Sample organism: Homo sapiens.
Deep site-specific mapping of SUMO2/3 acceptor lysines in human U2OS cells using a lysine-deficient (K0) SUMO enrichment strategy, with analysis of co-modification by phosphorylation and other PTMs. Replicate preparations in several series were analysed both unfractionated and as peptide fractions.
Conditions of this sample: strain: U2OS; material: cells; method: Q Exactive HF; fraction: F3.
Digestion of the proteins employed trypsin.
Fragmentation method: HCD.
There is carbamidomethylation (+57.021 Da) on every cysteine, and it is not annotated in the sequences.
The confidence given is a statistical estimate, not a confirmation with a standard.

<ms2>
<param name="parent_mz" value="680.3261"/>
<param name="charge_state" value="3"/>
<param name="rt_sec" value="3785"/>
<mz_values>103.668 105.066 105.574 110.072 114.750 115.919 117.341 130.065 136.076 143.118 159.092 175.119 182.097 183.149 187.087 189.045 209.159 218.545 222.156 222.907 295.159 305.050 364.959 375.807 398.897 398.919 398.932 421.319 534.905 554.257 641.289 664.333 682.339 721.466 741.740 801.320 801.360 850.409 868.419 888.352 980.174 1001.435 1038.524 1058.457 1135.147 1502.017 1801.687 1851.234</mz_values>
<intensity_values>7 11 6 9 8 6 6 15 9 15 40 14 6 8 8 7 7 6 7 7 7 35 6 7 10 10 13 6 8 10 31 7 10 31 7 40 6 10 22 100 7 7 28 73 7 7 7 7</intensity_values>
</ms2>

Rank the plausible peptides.
LPEGSPTWLGISCSSYER
Est. probability: 99%

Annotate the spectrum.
{"Y immonium": 136.08, "W immonium": 159.09, "y1": 175.12, "a2": 183.15, "y4": 554.26, "y5": 641.29, "b7-H2O": 664.33, "b7": 682.34, "y6": 801.32, "b8-H2O": 850.41, "b8": 868.42, "y7": 888.35, "y8": 1001.44, "b10": 1038.52, "y9": 1058.46}

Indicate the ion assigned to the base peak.
The peak at m/z 888.352 is y7: the last 7 residues (SCSSYER), charge 1+.

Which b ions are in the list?
b7, b8 and b10.

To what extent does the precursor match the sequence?
The calculated m/z is 680.3228, so the error is +4.8 ppm.